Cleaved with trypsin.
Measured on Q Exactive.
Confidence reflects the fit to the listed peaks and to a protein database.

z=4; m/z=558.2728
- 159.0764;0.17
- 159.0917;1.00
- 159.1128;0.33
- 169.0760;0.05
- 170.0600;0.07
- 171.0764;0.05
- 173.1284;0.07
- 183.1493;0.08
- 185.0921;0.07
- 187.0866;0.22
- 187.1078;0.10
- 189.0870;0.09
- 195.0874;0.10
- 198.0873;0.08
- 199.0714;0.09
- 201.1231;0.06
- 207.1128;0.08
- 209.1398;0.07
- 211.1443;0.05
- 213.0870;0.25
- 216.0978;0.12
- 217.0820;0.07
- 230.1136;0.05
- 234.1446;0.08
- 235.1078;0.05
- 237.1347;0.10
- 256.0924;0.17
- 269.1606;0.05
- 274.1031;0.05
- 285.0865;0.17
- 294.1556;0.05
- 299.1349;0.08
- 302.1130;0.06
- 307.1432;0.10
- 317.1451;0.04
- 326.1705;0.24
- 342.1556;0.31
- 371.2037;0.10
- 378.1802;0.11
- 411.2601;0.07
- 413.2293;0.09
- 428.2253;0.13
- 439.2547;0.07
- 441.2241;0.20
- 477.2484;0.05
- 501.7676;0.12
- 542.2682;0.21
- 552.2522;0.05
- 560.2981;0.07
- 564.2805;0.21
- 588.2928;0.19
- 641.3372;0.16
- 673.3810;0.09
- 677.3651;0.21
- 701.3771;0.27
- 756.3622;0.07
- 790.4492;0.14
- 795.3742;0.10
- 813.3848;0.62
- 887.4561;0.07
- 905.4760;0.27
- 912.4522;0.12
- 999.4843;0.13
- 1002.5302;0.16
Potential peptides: {"FGHVFLWDTGASVGDVNGHSK": 0.99}
Modified residues: none; Chemical formula: C101H144N28O30; Error: +0.8 ppm; Share of listed intensity explained: 69%; Cleavages seen: 15 of 20; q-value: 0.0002
Fragment annotation: 159.0917 (immonium W), 813.3848 (y8), 159.1128 (int. SV-CO), 342.1556 (b3), 701.3771 (b6), 187.0866 (b2-H2O), 564.2805 (y12++), 542.2682 (y5), 441.2241 (b4), 588.2928 (b5), 256.0924 (int. DTG-H2O), 159.0764 (int. TG), 641.3372 (y6), 428.2253 (y4), 999.4843 (y10), 912.4522 (y9), 216.0978 (int. GAS), 237.1347 (int. HV), 195.0874 (int. GH), 795.3742 (b15++), 187.1078 (int. SV), 371.2037 (y3), 199.0714 (int. DT-H2O), 673.3810 (a6), 413.2293 (a4), 189.0870 (int. DT-CO), 234.1446 (y2), 198.0873 (int. GAS-H2O), 756.3622 (y7), 217.0820 (int. DT), 887.4561 (b7), 560.2981 (a5), 209.1398 (int. HV-CO), 302.1130 (int. WD), 230.1136 (int. TGA), 274.1031 (int. DTG), 294.1556 (int. GHV), 317.1451 (int. TGAS)